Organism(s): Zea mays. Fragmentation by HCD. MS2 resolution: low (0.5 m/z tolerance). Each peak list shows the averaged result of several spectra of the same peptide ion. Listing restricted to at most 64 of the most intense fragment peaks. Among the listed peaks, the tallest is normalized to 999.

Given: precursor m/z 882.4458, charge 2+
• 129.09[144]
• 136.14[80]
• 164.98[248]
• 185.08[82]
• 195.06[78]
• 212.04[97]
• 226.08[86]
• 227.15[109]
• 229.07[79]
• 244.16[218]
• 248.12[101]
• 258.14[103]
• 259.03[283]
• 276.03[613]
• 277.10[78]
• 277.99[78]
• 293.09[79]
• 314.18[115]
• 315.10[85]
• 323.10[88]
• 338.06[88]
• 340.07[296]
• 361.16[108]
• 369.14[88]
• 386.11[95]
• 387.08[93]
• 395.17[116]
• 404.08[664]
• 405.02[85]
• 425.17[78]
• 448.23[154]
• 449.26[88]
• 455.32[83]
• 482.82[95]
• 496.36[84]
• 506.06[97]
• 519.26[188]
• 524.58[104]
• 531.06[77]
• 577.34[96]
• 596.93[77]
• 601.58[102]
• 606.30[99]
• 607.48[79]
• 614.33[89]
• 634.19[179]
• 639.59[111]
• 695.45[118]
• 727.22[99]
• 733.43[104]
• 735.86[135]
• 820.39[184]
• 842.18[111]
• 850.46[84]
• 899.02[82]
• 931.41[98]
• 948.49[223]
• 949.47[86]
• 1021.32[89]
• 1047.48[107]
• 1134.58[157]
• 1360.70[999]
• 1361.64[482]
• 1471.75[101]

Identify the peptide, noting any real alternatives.
1. KM(ox)QPESVQSVDASLTK	99%

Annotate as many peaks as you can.
y(1)-H2O 129.09; y(2) or a(2) 248.12; b(2)-H2O 258.14; b(2)-NH3 259.03; b(2) 276.03; y(3) 361.16; b(3)-H2O 386.11; b(3) 404.08; b(3)+i 405.02; y(4) 448.23; y(5) 519.26; y(6) 634.19; y(7) 733.43; y(8) 820.39; y(9)-NH3 931.41; y(9) 948.49; y(9)+i 949.47; y(10) 1047.48; y(11) 1134.58; y(13) 1360.70; y(13)+i 1361.64

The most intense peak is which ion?
The signal at m/z 1360.70 corresponds to y(13), namely the last 13 residues (PESVQSVDASLTK), charge 1+.

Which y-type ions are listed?
y3, y4, y5, y6, y7, y8, y9, y10, y11 and y13.